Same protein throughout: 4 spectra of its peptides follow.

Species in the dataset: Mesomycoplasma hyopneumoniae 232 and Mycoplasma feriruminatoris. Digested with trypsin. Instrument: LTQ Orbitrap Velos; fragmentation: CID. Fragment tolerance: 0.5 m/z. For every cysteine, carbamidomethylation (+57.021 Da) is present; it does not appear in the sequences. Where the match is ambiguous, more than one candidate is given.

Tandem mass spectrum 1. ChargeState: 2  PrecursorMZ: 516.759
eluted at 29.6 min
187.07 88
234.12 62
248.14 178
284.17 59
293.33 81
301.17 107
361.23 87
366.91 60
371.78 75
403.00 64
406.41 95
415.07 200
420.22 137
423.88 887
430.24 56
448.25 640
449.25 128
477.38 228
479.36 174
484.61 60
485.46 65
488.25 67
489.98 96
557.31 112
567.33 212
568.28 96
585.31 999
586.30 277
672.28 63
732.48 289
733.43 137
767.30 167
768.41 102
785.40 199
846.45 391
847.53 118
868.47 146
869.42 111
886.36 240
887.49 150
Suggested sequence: GENFHSITK
How sure: very high
Alternatives: none
Peak labels:
187.07  b2
248.14  y2
293.33  y5 2+ or b5 2+
301.17  b3
361.23  y3
366.91  y6 2+
420.22  a4
423.88  y7 2+
448.25  y4 or b4
488.25  y8 2+
557.31  a5
567.33  y5-H2O or b5-H2O
585.31  y5
586.30  y5 13C
672.28  b6
732.48  y6
733.43  y6 13C
767.30  b7-H2O
768.41  b7-H2O 13C
785.40  b7
846.45  y7
847.53  y7 13C
868.47  b8-H2O
886.36  b8
887.49  b8 13C

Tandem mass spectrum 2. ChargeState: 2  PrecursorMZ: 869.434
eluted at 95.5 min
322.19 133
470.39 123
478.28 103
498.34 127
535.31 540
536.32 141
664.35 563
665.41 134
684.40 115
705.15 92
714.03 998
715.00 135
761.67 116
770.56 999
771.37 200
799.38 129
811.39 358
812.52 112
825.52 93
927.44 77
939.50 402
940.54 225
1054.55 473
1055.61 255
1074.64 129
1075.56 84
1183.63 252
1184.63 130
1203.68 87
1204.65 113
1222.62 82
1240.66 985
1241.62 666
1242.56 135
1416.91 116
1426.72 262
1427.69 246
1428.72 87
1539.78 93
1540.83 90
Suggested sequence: VVLWGEDAGFEGGVFR
How sure: very high
Alternatives: none
Peak labels:
322.19  y2
470.39  a4 or y9 2+
478.28  y4
498.34  b4
535.31  y5
536.32  y5 13C
664.35  y6
665.41  y6 13C
684.40  b6
714.03  y13 2+
770.56  y14 2+
799.38  b7
811.39  y7
812.52  y7 13C
927.44  b9
939.50  y9
940.54  y9 13C
1054.55  y10
1055.61  y10 13C
1074.64  b10
1075.56  b10 13C
1183.63  y11
1184.63  y11 13C
1203.68  b11
1222.62  y12-H2O
1240.66  y12
1241.62  y12 13C
1426.72  y13
1427.69  y13 13C
1539.78  y14
1540.83  y14 13C

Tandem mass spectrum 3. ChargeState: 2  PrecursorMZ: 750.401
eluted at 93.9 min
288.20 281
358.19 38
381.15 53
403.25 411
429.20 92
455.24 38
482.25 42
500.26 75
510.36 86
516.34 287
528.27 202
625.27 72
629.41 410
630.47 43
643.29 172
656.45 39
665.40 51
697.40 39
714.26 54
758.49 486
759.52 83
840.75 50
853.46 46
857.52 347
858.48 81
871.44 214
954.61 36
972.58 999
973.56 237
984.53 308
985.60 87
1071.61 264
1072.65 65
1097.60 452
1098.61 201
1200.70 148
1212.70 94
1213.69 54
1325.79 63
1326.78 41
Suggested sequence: GLEEVDVELIDLR
How sure: very high
Alternatives: none
Peak labels:
288.20  y2
403.25  y3
429.20  b4
500.26  a5
510.36  b5-H2O
516.34  y4
528.27  b5
625.27  b6-H2O
629.41  y5
630.47  y5 13C
643.29  b6
656.45  y11-H2O 2+
665.40  y11 2+
758.49  y6
759.52  y6 13C
853.46  b8-H2O
857.52  y7
858.48  y7 13C
871.44  b8
954.61  y8-H2O
972.58  y8
973.56  y8 13C
984.53  b9
985.60  b9 13C
1071.61  y9
1072.65  y9 13C
1097.60  b10
1098.61  b10 13C
1200.70  y10
1212.70  b11
1213.69  b11 13C
1325.79  b12
1326.78  b12 13C

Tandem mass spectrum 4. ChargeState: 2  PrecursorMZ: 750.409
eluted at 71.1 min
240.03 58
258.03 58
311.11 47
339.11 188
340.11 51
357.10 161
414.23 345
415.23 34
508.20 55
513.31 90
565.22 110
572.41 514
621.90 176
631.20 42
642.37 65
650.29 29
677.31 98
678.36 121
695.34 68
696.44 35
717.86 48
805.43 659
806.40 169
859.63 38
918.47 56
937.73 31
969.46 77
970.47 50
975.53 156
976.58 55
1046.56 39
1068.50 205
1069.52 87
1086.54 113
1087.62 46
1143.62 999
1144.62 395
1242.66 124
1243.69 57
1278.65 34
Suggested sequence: QEVPAGIYEVPIGK
How sure: very high
Alternatives: none
Peak labels:
240.03  b2-H2O
258.03  b2
339.11  b3-H2O
357.10  b3
414.23  y4
415.23  y4 13C
508.20  b5-NH3
513.31  y5
565.22  b6-NH3
572.41  y11 2+
621.90  y12 2+
642.37  y6
677.31  b7-H2O
678.36  b7-NH3
695.34  b7
696.44  b7 13C
805.43  y7
806.40  y7 13C
918.47  y8
969.46  b9-H2O
975.53  y9
976.58  y9 13C
1046.56  y10
1068.50  b10-H2O
1086.54  b10
1087.62  b10 13C
1143.62  y11
1144.62  y11 13C
1242.66  y12
1243.69  y12 13C
1278.65  b12-H2O

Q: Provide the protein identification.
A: Pyruvate dehydrogenase (Lipoamide) e1-beta chain (pdhB, Q601D8, Mesomycoplasma hyopneumoniae).

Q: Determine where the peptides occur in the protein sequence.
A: VVLWGEDAGFEGGVFR (29-44), QEVPAGIYEVPIGK (187-200), GLEEVDVELIDLR (234-246), GENFHSITK (313-321).

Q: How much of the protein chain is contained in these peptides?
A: 52/334 residues (16%).